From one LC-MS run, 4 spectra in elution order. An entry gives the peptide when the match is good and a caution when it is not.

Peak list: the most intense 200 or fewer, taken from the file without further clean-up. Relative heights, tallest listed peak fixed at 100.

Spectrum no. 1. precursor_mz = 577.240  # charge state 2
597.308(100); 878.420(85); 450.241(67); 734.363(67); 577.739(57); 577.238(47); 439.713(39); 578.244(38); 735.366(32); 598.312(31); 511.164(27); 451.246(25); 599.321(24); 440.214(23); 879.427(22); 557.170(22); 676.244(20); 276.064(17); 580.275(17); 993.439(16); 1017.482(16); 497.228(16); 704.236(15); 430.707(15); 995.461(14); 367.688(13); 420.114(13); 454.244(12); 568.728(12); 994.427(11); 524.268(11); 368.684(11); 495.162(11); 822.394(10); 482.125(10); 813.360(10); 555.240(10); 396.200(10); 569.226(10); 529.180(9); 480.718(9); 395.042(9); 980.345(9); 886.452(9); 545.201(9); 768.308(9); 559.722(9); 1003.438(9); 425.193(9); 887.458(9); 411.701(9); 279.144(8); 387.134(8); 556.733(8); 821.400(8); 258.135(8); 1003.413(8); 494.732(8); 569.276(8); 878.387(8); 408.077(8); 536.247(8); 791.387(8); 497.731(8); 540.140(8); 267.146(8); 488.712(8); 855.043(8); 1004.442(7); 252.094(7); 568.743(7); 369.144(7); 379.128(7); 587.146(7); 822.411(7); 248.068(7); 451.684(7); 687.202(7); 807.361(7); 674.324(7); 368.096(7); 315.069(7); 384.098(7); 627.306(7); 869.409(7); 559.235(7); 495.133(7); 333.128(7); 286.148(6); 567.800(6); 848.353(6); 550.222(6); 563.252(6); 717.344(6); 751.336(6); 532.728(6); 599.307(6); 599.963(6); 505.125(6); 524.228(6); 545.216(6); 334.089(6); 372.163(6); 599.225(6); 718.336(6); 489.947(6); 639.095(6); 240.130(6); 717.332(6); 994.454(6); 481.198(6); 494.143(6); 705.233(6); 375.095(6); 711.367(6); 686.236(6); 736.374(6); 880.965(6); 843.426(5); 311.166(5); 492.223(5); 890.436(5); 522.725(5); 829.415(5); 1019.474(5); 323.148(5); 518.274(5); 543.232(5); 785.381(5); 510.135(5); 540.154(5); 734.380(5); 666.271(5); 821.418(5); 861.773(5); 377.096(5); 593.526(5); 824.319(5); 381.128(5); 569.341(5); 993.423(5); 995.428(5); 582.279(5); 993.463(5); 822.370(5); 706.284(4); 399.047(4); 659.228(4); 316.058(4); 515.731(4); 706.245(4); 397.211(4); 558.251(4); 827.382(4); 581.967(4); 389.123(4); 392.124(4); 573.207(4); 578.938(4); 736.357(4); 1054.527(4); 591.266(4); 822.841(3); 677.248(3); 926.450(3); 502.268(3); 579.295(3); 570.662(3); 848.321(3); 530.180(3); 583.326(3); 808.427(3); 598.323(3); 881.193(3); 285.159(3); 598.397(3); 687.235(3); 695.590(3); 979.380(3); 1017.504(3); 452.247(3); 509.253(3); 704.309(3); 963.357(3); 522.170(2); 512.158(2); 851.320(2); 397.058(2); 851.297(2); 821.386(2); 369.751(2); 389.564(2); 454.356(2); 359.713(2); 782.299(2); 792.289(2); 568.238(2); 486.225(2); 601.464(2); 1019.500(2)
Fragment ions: 450.241 y3, 597.308 y4, 734.363 y5, 367.688 y5 2+, 821.400 y6, 878.420 y7, 439.713 y7 2+, 993.439 y8, 497.228 y8 2+, 276.064 b2, 420.114 b4, 557.170 b5, 704.236 b6, 851.297 b7, 979.380 b8, 286.148 y2-NH3, 579.295 y4-H2O, 580.275 y4-NH3, 717.344 y5-NH3, 430.707 y7-H2O 2+, 488.712 y8-NH3 2+, 315.069 b3-H2O, 686.236 b6-H2O, 248.068 a2, 529.180 a5, 676.244 a6, 568.238 prec-H2O 2+, 568.728 prec-NH3 2+, 577.238 prec 2+, 372.163 int(SHF), 440.214 y7 2+ M+1, 451.246 y3 M+1, 452.247 y3 M+2, 497.731 y8 2+ M+1, 530.180 a5 M+1, 569.226 prec-NH3 2+ M+1, 577.739 prec 2+ M+1, 578.244 prec 2+ M+2, 598.312 y4 M+1, 677.248 a6 M+1, 687.235 b6-H2O M+1, 705.233 b6 M+1, 735.366 y5 M+1, 736.374 y5 M+2, 879.427 y7 M+1
Putative peptide: C[+57.0215]DGSHFFQR
Posterior probability: 99%

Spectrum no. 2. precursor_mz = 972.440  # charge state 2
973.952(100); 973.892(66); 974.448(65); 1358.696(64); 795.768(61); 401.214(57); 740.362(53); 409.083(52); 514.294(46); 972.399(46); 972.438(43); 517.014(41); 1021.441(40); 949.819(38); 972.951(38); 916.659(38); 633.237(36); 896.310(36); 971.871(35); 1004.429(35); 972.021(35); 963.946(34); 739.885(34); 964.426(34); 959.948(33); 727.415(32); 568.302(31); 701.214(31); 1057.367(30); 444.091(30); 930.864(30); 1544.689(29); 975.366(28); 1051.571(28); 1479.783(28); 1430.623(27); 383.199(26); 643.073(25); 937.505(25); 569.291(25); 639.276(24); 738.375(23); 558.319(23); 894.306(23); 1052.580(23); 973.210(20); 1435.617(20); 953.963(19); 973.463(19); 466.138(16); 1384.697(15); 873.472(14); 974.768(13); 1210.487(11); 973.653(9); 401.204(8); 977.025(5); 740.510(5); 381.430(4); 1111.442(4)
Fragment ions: 401.214 y3, 514.294 y4, 727.415 y6, 1051.571 y9, 739.885 y13 2+, 466.138 b4, 1430.623 b13, 383.199 y3-H2O, 937.505 y8-NH3, 568.302 y10-NH3 2+, 963.946 prec-NH3 2+, 1052.580 y9 M+1
Putative peptide: SSMC[+57.0215]PNDTPQVNVLPER
Posterior probability: 75%
Other contenders: another sequence or form, probability 25%

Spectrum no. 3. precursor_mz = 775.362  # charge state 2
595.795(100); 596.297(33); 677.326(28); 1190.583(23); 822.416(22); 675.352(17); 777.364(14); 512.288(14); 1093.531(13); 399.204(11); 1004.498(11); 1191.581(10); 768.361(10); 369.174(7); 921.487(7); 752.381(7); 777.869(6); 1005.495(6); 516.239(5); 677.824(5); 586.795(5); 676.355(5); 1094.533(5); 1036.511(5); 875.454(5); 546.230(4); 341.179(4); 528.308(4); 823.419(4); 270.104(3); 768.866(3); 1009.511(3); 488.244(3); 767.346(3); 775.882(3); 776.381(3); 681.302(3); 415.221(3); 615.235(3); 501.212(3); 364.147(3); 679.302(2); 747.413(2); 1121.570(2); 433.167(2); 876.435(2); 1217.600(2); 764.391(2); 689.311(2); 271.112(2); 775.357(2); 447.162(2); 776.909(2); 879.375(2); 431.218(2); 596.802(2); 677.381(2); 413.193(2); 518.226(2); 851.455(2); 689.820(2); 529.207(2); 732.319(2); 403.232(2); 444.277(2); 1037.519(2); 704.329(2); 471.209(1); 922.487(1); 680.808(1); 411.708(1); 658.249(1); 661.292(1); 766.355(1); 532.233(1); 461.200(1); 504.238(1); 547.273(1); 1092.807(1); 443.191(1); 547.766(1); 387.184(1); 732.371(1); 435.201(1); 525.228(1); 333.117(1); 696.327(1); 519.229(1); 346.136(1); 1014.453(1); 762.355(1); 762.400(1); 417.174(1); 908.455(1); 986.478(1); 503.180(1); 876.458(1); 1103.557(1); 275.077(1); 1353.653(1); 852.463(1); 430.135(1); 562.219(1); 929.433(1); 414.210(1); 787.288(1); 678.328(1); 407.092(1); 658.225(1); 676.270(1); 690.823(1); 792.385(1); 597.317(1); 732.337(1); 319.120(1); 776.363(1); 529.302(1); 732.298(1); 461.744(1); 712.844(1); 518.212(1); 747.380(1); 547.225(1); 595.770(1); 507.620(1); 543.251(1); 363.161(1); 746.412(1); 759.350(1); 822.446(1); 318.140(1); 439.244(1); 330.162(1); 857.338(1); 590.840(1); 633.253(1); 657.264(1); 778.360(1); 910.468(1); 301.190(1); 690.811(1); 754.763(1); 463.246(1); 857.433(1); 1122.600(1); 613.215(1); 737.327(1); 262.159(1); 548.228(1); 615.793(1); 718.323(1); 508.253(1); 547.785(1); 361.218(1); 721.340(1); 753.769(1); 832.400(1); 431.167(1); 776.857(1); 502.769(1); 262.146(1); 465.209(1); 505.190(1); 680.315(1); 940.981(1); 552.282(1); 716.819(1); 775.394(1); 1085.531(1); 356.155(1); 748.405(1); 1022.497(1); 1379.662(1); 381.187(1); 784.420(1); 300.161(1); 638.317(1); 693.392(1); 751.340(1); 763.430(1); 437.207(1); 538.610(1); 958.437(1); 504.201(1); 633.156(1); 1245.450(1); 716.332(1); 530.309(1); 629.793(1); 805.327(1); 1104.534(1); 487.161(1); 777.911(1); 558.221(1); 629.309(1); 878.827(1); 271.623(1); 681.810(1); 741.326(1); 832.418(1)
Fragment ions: 415.221 y4, 528.308 y5, 746.412 y7, 875.454 y8, 1004.498 y9, 1103.557 y10, 552.282 y10 2+, 1217.600 y11, 689.311 y12 2+, 333.117 b3, 447.162 b4, 546.230 b5, 857.433 y8-H2O, 986.478 y9-H2O, 1085.531 y10-H2O, 680.315 y12-H2O 2+, 680.808 y12-NH3 2+, 716.332 y13-NH3 2+, 430.135 b4-NH3, 529.207 b5-NH3, 657.264 b6-H2O, 658.249 b6-NH3, 787.288 b7-NH3, 857.338 b8-H2O, 766.355 prec-H2O 2+, 775.357 prec 2+, 876.458 y8 M+1, 1005.495 y9 M+1
Putative peptide: TAC[+57.0215]NVEEAFINT[-18.0106]AK
Posterior probability: 35%
Other contenders: another sequence or form, probability 65%

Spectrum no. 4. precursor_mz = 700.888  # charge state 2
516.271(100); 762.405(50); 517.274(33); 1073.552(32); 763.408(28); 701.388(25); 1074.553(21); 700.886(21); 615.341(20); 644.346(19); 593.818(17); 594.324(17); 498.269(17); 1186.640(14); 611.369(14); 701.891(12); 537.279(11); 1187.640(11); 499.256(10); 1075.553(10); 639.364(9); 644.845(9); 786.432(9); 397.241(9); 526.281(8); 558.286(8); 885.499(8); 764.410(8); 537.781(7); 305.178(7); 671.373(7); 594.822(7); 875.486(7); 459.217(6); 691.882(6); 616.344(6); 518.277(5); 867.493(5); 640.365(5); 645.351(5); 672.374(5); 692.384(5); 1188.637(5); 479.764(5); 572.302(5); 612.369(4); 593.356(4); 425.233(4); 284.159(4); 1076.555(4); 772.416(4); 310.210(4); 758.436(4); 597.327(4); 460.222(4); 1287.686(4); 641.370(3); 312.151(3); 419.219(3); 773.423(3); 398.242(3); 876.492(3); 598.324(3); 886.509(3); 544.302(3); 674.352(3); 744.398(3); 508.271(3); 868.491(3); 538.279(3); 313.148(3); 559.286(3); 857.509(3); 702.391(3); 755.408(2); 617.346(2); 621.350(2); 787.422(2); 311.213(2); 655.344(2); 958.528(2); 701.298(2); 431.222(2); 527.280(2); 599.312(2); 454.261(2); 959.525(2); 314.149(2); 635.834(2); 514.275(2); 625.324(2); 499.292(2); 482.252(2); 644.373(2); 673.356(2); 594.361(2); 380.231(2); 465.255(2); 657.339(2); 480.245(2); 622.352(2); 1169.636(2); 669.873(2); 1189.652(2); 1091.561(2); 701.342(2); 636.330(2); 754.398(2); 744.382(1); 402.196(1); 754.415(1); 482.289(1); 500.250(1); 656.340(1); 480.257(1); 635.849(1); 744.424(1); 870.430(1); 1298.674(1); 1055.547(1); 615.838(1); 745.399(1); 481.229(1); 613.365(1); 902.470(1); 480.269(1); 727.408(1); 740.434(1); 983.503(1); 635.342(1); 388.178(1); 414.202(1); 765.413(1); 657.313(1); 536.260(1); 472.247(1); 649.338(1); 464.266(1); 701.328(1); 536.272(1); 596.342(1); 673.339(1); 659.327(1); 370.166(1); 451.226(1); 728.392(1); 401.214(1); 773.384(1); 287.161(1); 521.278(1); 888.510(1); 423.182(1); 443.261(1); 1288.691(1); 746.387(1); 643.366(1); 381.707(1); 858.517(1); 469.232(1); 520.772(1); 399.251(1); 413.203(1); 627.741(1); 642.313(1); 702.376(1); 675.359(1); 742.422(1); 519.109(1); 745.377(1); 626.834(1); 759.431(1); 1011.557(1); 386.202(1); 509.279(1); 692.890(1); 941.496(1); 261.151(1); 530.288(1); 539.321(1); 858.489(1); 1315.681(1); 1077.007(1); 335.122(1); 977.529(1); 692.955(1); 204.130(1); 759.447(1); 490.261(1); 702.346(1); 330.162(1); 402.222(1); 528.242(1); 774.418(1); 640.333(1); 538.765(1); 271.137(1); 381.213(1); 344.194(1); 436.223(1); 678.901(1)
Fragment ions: 204.130 y2, 305.178 y3, 419.219 y4, 516.271 y5, 615.341 y6, 762.405 y7, 381.707 y7 2+, 875.486 y8, 958.528 y9, 479.764 y9 2+, 1073.552 y10, 537.279 y10 2+, 1186.640 y11, 593.818 y11 2+, 1287.686 y12, 644.346 y12 2+, 526.281 b5, 639.364 b6, 786.432 b7, 885.499 b8, 401.214 y4-H2O, 402.196 y4-NH3, 498.269 y5-H2O, 597.327 y6-H2O, 744.398 y7-H2O, 941.496 y9-NH3, 1055.547 y10-H2O, 635.342 y12-H2O 2+, 635.834 y12-NH3 2+, 310.210 b3-H2O, 425.233 b4-H2O, 508.271 b5-H2O, 621.350 b6-H2O, 867.493 b8-H2O, 611.369 a6, 758.436 a7, 857.509 a8, 691.882 prec-H2O 2+, 700.886 prec 2+, 312.151 int(LDT[-18.0106]), 313.148 int(PNT), 330.162 int(TLD), 344.194 int(T[-18.0106]IF), 370.166 int(PNTG), 443.261 int(T[-18.0106]IFV), 459.217 int(DT[-18.0106]IF), 460.222 int(DT[-18.0106]IF) M+1, 480.269 y9 2+ M+1, 509.279 b5-H2O M+1, 517.274 y5 M+1, 518.277 y5 M+2, 527.280 b5 M+1, 537.781 y10 2+ M+1, 538.279 y10 2+ M+2, 594.324 y11 2+ M+1, 594.822 y11 2+ M+2, 612.369 a6 M+1, 616.344 y6 M+1, 617.346 y6 M+2, 622.352 b6-H2O M+1, 635.849 y12-H2O 2+ M+1, 640.365 b6 M+1, 641.370 b6 M+2, 644.845 y12 2+ M+1, 645.351 y12 2+ M+2, 692.384 prec-H2O 2+ M+1, 692.890 prec-H2O 2+ M+2, 745.399 y7-H2O M+1, 763.408 y7 M+1, 764.410 y7 M+2, 765.413 y7 M+3, 858.517 a8 M+1, 868.491 b8-H2O M+1, 876.492 y8 M+1, 886.509 b8 M+1, 959.525 y9 M+1, 1074.553 y10 M+1, 1075.553 y10 M+2, 1076.555 y10 M+3, 1187.640 y11 M+1, 1188.637 y11 M+2, 1288.691 y12 M+1
Putative peptide: LTLDT[-18.0106]IFVPNTGK
Posterior probability: 70%
Other contenders: LTLD[-18.0106]TIFVPNTGK, probability 20%
Same sequence; the site is what is uncertain.

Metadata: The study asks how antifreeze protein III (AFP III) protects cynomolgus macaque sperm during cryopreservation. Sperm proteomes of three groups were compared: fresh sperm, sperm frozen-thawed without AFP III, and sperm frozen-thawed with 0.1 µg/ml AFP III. Recorded for this sample: organism: Macaca fascicularis; material: sperm. Protease: trypsin. Spectrometer: timsTOF Pro.